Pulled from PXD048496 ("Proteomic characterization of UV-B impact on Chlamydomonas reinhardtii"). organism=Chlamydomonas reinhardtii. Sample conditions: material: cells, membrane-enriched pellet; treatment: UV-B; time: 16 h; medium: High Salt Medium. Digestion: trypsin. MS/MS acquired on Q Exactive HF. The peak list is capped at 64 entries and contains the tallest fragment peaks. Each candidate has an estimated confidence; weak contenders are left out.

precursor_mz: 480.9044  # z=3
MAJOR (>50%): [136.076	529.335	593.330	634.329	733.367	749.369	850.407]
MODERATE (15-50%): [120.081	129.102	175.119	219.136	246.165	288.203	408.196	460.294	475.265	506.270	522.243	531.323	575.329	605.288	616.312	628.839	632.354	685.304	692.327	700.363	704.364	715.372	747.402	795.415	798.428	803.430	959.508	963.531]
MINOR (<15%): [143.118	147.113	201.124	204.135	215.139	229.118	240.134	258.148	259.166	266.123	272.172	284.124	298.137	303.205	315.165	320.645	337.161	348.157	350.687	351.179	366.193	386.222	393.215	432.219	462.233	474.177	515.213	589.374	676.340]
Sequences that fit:
1) AGHAANYYSIM[+15.9949]VK (confidence 0.99)
Modifications: oxidation on M11
Calculated mass: 1439.6867 Da
Share of listed intensity explained: 23%
Cleavages seen: 8 of 12
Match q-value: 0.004
Order taken from the database: A1-H3, S9-I10, M11-V12
Peak labels:
129.10,y1-H2O
136.08,imm(Y)
147.11,y1
266.12,b3
337.16,b4
393.22,y3
408.20,b5
522.24,b6
529.34,y5-CH4SO
593.33,y5
685.30,b7